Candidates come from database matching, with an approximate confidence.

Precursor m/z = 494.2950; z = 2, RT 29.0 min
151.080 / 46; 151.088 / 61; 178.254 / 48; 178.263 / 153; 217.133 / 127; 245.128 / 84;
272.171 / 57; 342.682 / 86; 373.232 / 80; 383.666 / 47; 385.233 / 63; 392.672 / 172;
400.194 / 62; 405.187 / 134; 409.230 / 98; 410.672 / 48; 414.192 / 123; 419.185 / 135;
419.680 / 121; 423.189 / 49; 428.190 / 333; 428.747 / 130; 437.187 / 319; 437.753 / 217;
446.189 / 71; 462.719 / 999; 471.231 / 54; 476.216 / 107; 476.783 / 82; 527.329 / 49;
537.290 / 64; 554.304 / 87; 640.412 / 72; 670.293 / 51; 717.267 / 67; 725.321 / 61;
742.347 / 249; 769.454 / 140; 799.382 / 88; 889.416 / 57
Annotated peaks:
- 373.232: y6^2+
- 437.753: y7^2+
- 527.329: b4
- 640.412: b5
- 769.454: b6
- 385.233: b6^2+
- 428.747: b7^2+
Possible peptides:
- LERKIESL, probability 85%
- another sequence or form, probability 15%
Modified residues: none
Molecular formula: C43H78N12O14
Calculated mass: 986.5760 Da
Error: -0.6 ppm
Matched intensity: 15%
Backbone bonds with an ion: 6 of 7
Measured neutral mass: 986.575 Da
Stretches of unproven order: R3-K4

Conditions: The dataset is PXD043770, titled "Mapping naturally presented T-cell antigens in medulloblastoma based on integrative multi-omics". The material is from Homo sapiens. Conditions of this sample: material: brain tumor tissue; clinical group: medulloblastoma; extract: HLA class I immunoprecipitation (W6/32). The peptides under study were measured in the absence of a protease digestion step. Mass spectrometer Orbitrap Fusion Lumos, fragmentation CID.